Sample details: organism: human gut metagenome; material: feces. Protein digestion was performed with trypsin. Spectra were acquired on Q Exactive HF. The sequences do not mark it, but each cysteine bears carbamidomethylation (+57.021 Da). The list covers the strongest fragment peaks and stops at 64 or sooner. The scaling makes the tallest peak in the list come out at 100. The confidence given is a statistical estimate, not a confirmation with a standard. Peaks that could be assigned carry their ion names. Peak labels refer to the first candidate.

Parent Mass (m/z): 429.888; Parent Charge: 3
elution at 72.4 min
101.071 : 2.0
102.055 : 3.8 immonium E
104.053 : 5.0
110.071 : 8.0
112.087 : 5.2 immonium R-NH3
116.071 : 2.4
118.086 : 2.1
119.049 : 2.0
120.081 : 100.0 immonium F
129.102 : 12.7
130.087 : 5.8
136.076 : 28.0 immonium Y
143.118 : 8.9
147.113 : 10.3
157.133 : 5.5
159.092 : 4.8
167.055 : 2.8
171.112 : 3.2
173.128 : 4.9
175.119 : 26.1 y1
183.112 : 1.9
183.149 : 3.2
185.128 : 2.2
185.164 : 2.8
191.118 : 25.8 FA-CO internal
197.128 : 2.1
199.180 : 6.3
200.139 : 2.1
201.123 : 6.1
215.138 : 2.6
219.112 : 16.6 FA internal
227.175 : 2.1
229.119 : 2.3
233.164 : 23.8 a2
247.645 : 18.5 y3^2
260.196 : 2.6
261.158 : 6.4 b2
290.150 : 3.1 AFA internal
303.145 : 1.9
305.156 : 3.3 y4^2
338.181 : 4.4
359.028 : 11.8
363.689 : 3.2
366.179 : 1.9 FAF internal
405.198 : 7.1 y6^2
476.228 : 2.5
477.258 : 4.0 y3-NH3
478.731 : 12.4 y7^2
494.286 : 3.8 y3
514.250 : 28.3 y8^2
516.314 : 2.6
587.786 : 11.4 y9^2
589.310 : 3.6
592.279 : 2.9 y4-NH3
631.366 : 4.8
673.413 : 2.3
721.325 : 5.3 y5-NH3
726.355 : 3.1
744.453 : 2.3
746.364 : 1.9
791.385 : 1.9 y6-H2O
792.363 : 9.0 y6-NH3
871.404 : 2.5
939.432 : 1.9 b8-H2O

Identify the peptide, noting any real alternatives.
{"LFAFAEDYRR": "98%"}

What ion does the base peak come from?
What appears at m/z 120.081 is immonium F, namely the immonium ion of phenylalanine.

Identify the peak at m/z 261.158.
At m/z 261.158: b2, corresponding to the first 2 residues (LF), charge 1+.

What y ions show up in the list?
y1, y3, y4, y6, y7, y8 and y9.